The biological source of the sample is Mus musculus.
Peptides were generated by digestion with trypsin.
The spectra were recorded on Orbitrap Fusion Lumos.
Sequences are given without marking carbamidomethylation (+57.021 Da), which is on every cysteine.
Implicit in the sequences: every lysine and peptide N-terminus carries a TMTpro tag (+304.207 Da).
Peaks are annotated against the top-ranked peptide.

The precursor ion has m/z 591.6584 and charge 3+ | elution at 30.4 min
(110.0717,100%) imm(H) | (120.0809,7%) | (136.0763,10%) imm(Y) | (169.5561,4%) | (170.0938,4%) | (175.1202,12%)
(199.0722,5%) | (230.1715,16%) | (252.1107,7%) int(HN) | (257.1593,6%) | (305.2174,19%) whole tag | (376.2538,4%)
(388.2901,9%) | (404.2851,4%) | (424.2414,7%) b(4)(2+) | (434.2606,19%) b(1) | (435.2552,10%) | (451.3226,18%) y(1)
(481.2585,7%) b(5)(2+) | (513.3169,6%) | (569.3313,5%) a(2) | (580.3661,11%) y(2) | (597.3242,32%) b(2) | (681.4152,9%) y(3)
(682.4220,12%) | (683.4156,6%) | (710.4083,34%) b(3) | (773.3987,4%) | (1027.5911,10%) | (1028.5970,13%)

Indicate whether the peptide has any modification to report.
No modification to report.

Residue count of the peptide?
9 residues in total.

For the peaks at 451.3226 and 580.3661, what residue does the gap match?
Observed difference: 129.0435. Matching residue: glutamate (E). Residue mass: 129.0426.

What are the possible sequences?
EYLHNMTEK
Certainty: confident, 99%
Close rivals: nothing close

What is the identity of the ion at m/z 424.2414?
The signal at m/z 424.2414 corresponds to b(4)(2+), namely the first 4 residues (EYLH), charge 2+.

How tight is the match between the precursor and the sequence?
The calculated m/z comes out at 591.6547, for an error of +6.2 ppm.

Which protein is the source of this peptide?
Succinate dehydrogenase assembly factor 2, mitochondrial (Sdhaf2, Q8C6I2), residues 90 to 98.